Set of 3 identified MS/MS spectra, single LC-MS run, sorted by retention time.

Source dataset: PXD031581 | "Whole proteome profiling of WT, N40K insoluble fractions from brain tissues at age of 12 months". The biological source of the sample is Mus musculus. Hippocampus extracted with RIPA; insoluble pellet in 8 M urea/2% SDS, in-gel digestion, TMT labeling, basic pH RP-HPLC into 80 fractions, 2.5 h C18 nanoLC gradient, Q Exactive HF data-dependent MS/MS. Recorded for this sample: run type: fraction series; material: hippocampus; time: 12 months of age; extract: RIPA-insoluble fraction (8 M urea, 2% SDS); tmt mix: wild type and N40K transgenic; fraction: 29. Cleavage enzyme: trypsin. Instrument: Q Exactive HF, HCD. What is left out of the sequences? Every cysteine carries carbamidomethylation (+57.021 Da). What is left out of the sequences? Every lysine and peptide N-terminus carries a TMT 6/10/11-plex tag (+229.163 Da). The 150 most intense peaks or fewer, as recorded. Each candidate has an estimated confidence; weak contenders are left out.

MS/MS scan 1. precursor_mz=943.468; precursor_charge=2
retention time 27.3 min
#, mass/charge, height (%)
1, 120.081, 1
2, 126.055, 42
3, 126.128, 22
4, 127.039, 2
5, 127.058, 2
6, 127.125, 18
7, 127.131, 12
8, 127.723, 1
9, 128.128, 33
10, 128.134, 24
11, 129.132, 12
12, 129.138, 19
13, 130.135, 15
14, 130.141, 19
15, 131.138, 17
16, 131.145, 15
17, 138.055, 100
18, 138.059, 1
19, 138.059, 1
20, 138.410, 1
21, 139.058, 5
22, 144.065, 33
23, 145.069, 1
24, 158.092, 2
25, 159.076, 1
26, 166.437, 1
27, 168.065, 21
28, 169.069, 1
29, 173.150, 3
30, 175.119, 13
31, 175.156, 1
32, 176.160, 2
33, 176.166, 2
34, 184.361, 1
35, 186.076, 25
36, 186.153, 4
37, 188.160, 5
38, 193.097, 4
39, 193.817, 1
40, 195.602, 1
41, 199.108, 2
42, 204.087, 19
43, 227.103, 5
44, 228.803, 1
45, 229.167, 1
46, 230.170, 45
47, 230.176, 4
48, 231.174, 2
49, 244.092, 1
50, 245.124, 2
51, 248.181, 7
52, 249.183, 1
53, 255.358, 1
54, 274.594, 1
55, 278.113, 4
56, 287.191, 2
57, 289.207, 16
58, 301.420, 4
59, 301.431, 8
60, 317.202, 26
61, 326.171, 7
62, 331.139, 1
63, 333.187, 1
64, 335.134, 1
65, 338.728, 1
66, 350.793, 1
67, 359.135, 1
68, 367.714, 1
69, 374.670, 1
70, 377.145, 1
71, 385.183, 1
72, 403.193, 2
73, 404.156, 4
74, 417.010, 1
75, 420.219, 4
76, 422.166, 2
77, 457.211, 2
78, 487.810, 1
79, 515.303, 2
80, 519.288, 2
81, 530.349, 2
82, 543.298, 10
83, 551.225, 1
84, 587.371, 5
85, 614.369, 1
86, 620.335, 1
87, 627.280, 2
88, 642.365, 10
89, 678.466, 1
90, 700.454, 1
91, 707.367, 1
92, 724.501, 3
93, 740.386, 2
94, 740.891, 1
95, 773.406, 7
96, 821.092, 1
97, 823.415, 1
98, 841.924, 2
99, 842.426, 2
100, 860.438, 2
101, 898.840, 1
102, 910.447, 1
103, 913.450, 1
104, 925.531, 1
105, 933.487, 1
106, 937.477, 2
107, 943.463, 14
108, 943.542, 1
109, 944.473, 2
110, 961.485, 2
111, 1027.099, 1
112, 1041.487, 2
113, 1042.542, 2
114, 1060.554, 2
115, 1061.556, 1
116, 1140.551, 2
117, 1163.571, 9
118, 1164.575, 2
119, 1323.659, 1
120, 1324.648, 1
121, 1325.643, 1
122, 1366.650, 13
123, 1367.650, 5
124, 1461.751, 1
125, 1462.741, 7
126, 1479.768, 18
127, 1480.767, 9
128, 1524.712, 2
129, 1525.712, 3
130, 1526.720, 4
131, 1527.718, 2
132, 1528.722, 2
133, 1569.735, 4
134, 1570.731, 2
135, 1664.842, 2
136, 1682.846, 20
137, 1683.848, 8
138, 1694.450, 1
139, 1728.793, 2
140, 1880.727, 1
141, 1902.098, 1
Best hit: SPEVMSTVSGTR plus O-linked sugar of composition HexNAc2 (+406.159 Da), site not determined
Conf.: 90%
Annotated peaks:
* 126.128 = tag reporter
* 127.125 = tag reporter
* 127.131 = tag reporter
* 128.128 = tag reporter
* 128.134 = tag reporter
* 129.132 = tag reporter
* 129.138 = tag reporter
* 130.135 = tag reporter
* 130.141 = tag reporter
* 131.138 = tag reporter
* 131.145 = tag reporter
* 138.055 = oxonium HexNAc fragment
* 144.065 = oxonium HexNAc fragment
* 145.069 = oxonium HexNAc fragment isotope
* 158.092 = y1-17
* 159.076 = int(GT)
* 168.065 = oxonium HexNAc-2H2O
* 169.069 = oxonium HexNAc-2H2O isotope
* 175.119 = y1
* 186.076 = oxonium HexNAc-H2O
* 199.108 = int(PE-28)
* 204.087 = oxonium HexNAc
* 227.103 = int(PE)
* 230.170 = tag ion
* 231.174 = tag ion isotope
* 289.207 = a1
* 317.202 = b1
* 326.171 = int(PEV)
* 333.187 = y3
* 403.193 = y4-17
* 420.219 = y4
* 457.211 = int(PEVM)
* 515.303 = a3
* 519.288 = y5
* 543.298 = b3
* 614.369 = a4
* 620.335 = y6
* 642.365 = b4
* 707.367 = y7
* 740.386 = Y0^2
* 740.891 = Y0^2 isotope
* 773.406 = b5
* 841.924 = Y1^2
* 842.426 = Y1^2 isotope
* 860.438 = b6
* 933.487 = a7
* 937.477 = y9
* 943.463 = precursor^2
* 961.485 = b7
* 1042.542 = b8-18
* 1060.554 = b8
* 1061.556 = b8 isotope
* 1163.571 = y11
* 1164.575 = y11 isotope
* 1479.768 = Y0
* 1480.767 = Y0 isotope
* 1682.846 = Y1
* 1683.848 = Y1 isotope

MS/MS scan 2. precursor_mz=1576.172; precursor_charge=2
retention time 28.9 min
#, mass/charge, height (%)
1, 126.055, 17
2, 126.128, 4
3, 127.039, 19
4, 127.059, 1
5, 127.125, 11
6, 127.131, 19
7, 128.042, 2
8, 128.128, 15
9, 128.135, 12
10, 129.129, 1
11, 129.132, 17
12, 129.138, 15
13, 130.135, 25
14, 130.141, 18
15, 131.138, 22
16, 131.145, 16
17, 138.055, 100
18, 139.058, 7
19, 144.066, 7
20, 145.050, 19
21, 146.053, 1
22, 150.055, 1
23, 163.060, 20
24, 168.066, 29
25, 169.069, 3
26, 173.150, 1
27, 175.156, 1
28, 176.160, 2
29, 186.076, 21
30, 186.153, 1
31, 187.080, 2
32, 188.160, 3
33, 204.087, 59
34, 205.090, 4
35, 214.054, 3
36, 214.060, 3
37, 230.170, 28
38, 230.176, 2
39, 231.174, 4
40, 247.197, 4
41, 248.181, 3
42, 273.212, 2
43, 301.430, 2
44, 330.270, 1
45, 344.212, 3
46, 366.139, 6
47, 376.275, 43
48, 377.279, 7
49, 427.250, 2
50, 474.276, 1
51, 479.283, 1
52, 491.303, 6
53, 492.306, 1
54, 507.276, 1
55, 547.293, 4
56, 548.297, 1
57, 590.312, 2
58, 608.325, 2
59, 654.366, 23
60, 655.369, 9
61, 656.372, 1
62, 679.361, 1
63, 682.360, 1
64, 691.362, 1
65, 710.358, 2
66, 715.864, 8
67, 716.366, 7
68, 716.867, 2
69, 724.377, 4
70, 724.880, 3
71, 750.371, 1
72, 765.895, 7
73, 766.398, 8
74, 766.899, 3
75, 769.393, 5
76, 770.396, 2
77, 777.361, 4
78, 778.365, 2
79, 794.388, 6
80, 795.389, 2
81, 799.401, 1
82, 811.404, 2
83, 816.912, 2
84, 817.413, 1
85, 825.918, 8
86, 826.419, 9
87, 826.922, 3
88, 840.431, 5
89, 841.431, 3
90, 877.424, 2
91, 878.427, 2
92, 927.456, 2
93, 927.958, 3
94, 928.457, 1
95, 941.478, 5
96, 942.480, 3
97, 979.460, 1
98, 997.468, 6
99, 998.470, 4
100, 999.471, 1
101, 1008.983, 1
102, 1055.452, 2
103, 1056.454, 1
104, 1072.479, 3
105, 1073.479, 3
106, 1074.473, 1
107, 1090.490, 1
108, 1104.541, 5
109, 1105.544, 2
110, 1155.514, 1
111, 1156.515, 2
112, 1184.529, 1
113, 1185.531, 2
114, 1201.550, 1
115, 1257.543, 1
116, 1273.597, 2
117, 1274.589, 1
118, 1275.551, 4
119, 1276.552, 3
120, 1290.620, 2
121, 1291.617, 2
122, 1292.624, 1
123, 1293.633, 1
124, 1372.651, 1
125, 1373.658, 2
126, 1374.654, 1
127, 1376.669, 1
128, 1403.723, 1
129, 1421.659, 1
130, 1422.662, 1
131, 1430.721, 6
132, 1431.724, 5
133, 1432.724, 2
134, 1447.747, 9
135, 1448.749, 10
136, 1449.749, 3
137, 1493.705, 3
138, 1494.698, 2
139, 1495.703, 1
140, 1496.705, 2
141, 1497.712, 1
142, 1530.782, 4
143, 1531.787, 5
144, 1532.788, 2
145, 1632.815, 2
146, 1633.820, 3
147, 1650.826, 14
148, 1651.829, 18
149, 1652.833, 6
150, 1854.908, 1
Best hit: N(HexNAc2Hex8)YTADYDK selected as M+1
Conf.: 90%
Bonds covered: 7 of 7
Annotated peaks:
* 126.128 = tag reporter
* 127.125 = tag reporter
* 127.131 = tag reporter
* 128.128 = tag reporter
* 128.135 = tag reporter
* 129.129 = tag reporter
* 129.132 = tag reporter
* 129.138 = tag reporter
* 130.135 = tag reporter
* 130.141 = tag reporter
* 131.138 = tag reporter
* 131.145 = tag reporter
* 138.055 = oxonium HexNAc fragment
* 139.058 = oxonium HexNAc fragment isotope
* 144.066 = oxonium HexNAc fragment
* 168.066 = oxonium HexNAc-2H2O
* 169.069 = oxonium HexNAc-2H2O isotope
* 186.076 = oxonium HexNAc-H2O
* 187.080 = oxonium HexNAc-H2O isotope
* 204.087 = oxonium HexNAc
* 205.090 = oxonium HexNAc isotope
* 230.170 = tag ion
* 231.174 = tag ion isotope
* 344.212 = b1
* 366.139 = oxonium HexHexNAc
* 376.275 = y1
* 377.279 = y1 isotope
* 474.276 = y2-17
* 479.283 = a2
* 491.303 = y2
* 492.306 = y2 isotope
* 507.276 = b2
* 590.312 = b3-18
* 608.325 = b3
* 654.366 = y3
* 655.369 = y3 isotope
* 656.372 = y3 2nd isotope
* 724.377 = Y0^2
* 724.880 = Y0^2 isotope
* 766.398 = a5
* 769.393 = y4
* 770.396 = y4 isotope
* 777.361 = b5-17
* 778.365 = b5-17 isotope
* 794.388 = b5
* 795.389 = b5 isotope
* 825.918 = Y1^2
* 826.419 = Y1^2 isotope
* 826.922 = Y1^2 2nd isotope
* 840.431 = y5
* 841.431 = y5 isotope
* 927.456 = Y2^2
* 927.958 = Y2^2 isotope
* 928.457 = Y2^2 2nd isotope
* 941.478 = y6
* 942.480 = y6 isotope
* 1055.452 = b7-17
* 1056.454 = b7-17 isotope
* 1072.479 = b7
* 1073.479 = b7 isotope
* 1104.541 = y7
* 1105.544 = y7 isotope
* 1447.747 = Y0
* 1448.749 = Y0 isotope
* 1449.749 = Y0 2nd isotope
* 1650.826 = Y1
* 1651.829 = Y1 isotope
* 1652.833 = Y1 2nd isotope

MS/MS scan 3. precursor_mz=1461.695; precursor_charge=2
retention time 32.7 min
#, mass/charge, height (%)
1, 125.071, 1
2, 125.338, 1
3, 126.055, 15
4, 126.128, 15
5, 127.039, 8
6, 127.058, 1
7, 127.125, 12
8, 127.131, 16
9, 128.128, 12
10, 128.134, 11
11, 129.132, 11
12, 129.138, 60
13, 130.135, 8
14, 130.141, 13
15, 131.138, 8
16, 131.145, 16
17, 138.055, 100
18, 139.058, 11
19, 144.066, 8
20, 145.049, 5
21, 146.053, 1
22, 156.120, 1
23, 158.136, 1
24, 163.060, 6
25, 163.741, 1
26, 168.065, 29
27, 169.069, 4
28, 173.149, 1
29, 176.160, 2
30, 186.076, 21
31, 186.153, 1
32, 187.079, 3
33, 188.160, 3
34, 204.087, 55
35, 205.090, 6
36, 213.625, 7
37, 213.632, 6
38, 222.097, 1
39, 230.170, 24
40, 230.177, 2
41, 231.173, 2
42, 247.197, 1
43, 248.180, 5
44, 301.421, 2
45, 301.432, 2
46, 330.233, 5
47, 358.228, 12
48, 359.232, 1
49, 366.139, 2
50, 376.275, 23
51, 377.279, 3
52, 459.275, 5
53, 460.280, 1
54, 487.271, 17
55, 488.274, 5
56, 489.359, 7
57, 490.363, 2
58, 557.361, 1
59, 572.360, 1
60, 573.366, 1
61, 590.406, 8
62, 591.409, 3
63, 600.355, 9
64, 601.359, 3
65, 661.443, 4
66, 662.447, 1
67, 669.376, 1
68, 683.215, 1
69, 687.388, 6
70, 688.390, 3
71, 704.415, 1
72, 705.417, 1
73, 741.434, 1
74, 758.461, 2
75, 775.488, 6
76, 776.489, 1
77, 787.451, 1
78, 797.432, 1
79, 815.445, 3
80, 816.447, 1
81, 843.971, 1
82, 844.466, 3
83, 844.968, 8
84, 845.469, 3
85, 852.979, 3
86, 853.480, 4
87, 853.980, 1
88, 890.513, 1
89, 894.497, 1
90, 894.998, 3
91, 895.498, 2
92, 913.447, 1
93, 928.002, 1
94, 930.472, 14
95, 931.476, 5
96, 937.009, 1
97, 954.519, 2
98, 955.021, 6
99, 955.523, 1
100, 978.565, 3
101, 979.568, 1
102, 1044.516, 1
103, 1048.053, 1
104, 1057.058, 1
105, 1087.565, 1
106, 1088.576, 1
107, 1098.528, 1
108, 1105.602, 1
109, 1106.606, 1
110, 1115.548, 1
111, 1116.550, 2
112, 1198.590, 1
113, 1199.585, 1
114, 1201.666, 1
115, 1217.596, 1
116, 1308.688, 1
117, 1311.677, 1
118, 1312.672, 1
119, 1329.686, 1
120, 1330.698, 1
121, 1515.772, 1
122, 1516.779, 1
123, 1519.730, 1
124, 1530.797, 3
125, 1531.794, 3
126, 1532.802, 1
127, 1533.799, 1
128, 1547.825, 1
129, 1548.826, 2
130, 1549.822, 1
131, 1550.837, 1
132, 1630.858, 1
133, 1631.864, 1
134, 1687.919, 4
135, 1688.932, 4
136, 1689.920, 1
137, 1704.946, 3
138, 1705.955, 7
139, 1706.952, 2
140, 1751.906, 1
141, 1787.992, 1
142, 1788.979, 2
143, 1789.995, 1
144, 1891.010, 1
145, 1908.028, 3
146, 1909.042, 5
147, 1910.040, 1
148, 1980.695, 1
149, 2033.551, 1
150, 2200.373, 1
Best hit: QELSQDN(HexNAc2Hex5)ATLK selected as M+1
Conf.: 90%
Bonds covered: 10 of 10
Annotated peaks:
* 126.128 = tag reporter
* 127.125 = tag reporter
* 127.131 = tag reporter
* 128.128 = tag reporter
* 128.134 = tag reporter
* 129.132 = tag reporter
* 129.138 = tag reporter
* 130.135 = tag reporter
* 130.141 = tag reporter
* 131.138 = tag reporter
* 131.145 = tag reporter
* 138.055 = oxonium HexNAc fragment
* 139.058 = oxonium HexNAc fragment isotope
* 144.066 = oxonium HexNAc fragment
* 168.065 = oxonium HexNAc-2H2O
* 169.069 = oxonium HexNAc-2H2O isotope
* 186.076 = oxonium HexNAc-H2O
* 187.079 = oxonium HexNAc-H2O isotope
* 204.087 = oxonium HexNAc
* 205.090 = oxonium HexNAc isotope
* 230.170 = tag ion
* 231.173 = tag ion isotope
* 330.233 = a1
* 358.228 = b1
* 359.232 = b1 isotope
* 366.139 = oxonium HexHexNAc
* 376.275 = y1
* 377.279 = y1 isotope
* 459.275 = a2
* 460.280 = a2 isotope
* 487.271 = b2
* 488.274 = b2 isotope
* 489.359 = y2
* 490.363 = y2 isotope
* 572.360 = a3
* 573.366 = a3 isotope
* 590.406 = y3
* 591.409 = y3 isotope
* 600.355 = b3
* 601.359 = b3 isotope
* 661.443 = y4
* 662.447 = y4 isotope
* 687.388 = b4
* 688.390 = b4 isotope
* 758.461 = y5-17
* 775.488 = y5
* 776.489 = y5 isotope
* 787.451 = a5
* 815.445 = b5
* 816.447 = b5 isotope
* 852.979 = Y0^2
* 853.480 = Y0^2 isotope
* 853.980 = Y0^2 2nd isotope
* 930.472 = b6
* 931.476 = b6 isotope
* 954.519 = Y1^2
* 955.021 = Y1^2 isotope
* 955.523 = Y1^2 2nd isotope
* 1044.516 = b7
* 1115.548 = b8
* 1116.550 = b8 isotope
* 1311.677 = b10-18
* 1312.672 = b10-18 isotope
* 1330.698 = y10-17
* 1704.946 = Y0
* 1705.955 = Y0 isotope
* 1706.952 = Y0 2nd isotope
* 1908.028 = Y1
* 1909.042 = Y1 isotope
* 1910.040 = Y1 2nd isotope